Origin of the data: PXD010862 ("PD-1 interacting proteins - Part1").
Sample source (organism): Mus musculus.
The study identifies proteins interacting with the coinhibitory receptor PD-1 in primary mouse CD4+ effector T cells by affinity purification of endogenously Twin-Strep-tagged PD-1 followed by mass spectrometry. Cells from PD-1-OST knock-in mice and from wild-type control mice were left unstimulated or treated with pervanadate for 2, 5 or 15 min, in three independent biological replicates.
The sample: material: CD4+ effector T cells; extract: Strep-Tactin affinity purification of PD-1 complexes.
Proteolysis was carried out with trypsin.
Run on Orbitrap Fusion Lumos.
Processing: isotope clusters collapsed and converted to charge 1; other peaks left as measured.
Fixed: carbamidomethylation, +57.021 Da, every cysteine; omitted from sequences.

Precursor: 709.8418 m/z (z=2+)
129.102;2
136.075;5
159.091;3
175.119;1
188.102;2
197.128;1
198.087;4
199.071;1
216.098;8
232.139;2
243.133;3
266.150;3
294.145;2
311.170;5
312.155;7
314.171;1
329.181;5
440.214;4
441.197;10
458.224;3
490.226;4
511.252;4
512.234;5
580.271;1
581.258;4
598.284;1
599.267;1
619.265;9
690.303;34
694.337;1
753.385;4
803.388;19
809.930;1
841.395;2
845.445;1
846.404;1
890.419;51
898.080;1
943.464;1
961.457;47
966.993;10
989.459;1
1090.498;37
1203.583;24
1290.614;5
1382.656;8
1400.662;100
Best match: QSLEASLAET(fo)EGR
Posterior probability: 85%
Elemental formula: C57H95N17O25
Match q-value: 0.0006
Precursor neutral mass: 1417.669 Da
Order not fixed by the main ion series: T10-E11
Interpreted peaks:
m/z 175.119: y1
m/z 232.139: y2
m/z 490.226: y4
m/z 619.265: y5
m/z 690.303: y6
m/z 803.388: y7
m/z 890.419: y8
m/z 961.457: y9
m/z 1090.498: y10
m/z 1203.583: y11
m/z 1290.614: y12
m/z 216.098: b2
m/z 329.181: b3
m/z 458.224: b4
m/z 198.087: b2-H2O
m/z 199.071: b2-NH3
m/z 311.170: b3-H2O
m/z 312.155: b3-NH3
m/z 440.214: b4-H2O
m/z 441.197: b4-NH3
m/z 511.252: b5-H2O
m/z 512.234: b5-NH3
m/z 598.284: b6-H2O
m/z 599.267: b6-NH3
m/z 188.102: a2
m/z 243.133: int LE
m/z 314.171: int LEA